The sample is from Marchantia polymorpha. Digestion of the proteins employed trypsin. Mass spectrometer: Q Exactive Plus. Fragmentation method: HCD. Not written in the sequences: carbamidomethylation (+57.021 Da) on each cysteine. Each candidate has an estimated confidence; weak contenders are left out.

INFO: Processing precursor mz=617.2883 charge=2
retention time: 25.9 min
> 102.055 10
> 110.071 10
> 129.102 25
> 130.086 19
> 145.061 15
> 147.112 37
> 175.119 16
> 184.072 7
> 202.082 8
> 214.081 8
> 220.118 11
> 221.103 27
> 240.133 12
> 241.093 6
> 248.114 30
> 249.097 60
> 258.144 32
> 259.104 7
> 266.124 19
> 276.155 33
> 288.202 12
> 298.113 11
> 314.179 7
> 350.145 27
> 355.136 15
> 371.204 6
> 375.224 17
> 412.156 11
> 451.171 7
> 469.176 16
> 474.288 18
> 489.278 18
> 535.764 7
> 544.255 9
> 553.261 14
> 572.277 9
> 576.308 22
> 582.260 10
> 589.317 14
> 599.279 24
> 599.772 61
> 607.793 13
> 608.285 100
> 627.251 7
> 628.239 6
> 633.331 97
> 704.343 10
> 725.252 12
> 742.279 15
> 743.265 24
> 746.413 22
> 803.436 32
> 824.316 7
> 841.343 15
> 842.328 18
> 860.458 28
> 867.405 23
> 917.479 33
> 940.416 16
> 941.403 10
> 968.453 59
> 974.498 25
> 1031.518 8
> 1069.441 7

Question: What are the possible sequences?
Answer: QHTYDDVVEK
Est. probability: 0.99

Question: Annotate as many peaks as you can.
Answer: 102.055 Imm-E | 110.071 Imm-H | 129.102 y1-18 | 130.086 y1-17 | 147.112 y1 | 248.114 b2-18 | 249.097 b2-17 | 258.144 y2-18 | 266.124 b2 | 276.155 y2 | 350.145 b3-17 | 375.224 y3 | 474.288 y4 | 544.255 y9-18^2 | 553.261 y9^2 | 589.317 y5 | 608.285 parent-18^2 | 627.251 b5-18 | 628.239 b5-17 | 704.343 y6 | 742.279 b6-18 | 743.265 b6-17 | 841.343 b7-18 | 842.328 b7-17 | 867.405 y7 | 940.416 b8-18 | 941.403 b8-17 | 968.453 y8

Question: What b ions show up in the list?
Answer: b2.

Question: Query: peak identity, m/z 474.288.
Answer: Peak at m/z 474.288, assigned y4: the last 4 residues (VVEK), charge 1+.